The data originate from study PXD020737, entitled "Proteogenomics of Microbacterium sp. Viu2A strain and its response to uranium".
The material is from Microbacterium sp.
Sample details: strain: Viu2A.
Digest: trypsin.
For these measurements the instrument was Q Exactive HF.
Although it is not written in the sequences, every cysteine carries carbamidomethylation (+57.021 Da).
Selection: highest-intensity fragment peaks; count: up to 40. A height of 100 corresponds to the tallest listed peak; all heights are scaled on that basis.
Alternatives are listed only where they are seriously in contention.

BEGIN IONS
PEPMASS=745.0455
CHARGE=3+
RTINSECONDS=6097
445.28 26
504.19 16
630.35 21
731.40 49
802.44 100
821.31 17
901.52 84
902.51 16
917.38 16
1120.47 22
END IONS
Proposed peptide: SGETEDTTIADLVVATNAGQIK, probability 90%
PTMs: none
Formula: C93H157N25O38
Bonds covered: 8 of 21
Fragment assignments: y4 at 445.28, y6 at 630.35, y7 at 731.40, y8 at 802.44, y9 at 901.52, b5 at 504.19, b8 at 821.31, b11 at 1120.47